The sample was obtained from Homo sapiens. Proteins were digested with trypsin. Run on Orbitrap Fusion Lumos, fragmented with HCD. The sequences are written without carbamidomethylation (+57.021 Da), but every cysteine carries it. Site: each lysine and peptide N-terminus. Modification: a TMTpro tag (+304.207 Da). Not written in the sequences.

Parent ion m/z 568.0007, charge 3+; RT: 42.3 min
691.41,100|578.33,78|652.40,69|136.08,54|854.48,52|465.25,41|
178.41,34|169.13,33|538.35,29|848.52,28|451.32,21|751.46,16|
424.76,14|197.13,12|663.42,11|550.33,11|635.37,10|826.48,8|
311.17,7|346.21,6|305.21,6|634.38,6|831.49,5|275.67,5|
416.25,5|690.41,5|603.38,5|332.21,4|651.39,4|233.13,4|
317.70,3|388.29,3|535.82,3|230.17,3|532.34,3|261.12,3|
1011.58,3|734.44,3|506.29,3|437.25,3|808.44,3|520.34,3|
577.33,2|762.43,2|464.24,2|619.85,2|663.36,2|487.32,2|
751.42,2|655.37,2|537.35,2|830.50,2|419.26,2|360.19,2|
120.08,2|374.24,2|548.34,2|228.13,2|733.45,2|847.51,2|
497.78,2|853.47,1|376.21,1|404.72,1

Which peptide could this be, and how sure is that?
CIIYPVNSK, almost certain, 99%

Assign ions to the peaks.
- immonium Y, 136.08
- PV-CO internal, 169.13
- PV internal, 197.13
- YP-CO internal, 233.13
- YP internal, 261.12
- intact tag, 305.21
- PVN internal, 311.17
- y3-H2O++, 317.70
- YPV internal, 360.19
- y5-NH3++, 416.25
- y5++, 424.76
- a1, 437.25
- y1, 451.32
- b1, 465.25
- y6-NH3++, 497.78
- y6++, 506.29
- y2-H2O, 520.34
- y2, 538.35
- a2, 550.33
- b2, 578.33
- y3-H2O, 634.38
- y3-NH3, 635.37
- y3, 652.40
- a3, 663.42
- b3, 691.41
- y4-H2O, 733.45
- y4-NH3, 734.44
- y4, 751.46
- a4, 826.48
- y5-H2O, 830.50
- y5-NH3, 831.49
- y5, 848.52
- b4, 854.48
- y6, 1011.58

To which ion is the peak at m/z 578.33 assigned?
m/z 578.33 is labelled b2, which refers to the first 2 residues (CI), charge 1+.

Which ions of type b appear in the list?
b1, b2, b3 and b4.